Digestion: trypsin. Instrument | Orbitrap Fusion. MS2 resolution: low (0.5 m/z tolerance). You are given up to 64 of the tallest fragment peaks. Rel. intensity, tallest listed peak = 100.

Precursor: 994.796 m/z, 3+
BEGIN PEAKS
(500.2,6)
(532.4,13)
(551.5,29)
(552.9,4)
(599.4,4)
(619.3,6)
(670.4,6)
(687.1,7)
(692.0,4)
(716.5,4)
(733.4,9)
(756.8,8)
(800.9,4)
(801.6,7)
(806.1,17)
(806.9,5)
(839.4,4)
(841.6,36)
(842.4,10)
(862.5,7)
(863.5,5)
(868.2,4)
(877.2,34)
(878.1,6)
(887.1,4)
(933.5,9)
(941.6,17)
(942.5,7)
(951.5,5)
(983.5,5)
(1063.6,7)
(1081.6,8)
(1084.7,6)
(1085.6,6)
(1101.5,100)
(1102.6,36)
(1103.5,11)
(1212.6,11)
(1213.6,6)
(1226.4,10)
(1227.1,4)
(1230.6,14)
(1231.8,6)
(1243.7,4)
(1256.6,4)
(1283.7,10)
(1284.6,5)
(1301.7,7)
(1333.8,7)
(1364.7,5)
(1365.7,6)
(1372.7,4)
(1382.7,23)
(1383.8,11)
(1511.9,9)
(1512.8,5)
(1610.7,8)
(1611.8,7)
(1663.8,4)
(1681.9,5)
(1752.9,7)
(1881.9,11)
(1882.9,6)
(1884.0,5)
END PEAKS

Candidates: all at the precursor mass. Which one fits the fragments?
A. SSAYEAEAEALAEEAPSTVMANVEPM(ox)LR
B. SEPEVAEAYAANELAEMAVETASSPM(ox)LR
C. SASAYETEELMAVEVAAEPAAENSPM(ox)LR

Answer: C

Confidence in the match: confident
Annotated peaks:
1101.5: y10
1102.6: y10 iso1
841.6: b16^2+
877.2: b17^2+
551.5: y10^2+
1382.7: b13
941.6: b18^2+
806.1: b15^2+
1230.6: y11
532.4: y4
1383.8: b13 iso1
1212.6: b11
1881.9: b18
1283.7: b12
1226.4: b24^2+
1511.9: b14
733.4: y6
933.5: y8
1081.6: b10
756.8: b14^2+
1610.7: b15
1333.8: y24^2+
687.1: y13^2+
1611.8: b15 iso1
862.5: y7
1301.7: y12
1752.9: b17
1231.8: y11 iso1
619.3: y5
1882.9: b18 iso1
1364.7: b13-18
1512.8: b14 iso1
1284.6: b12 iso1
1372.7: y13
839.4: b8
1663.8: b16-18
800.9: y15^2+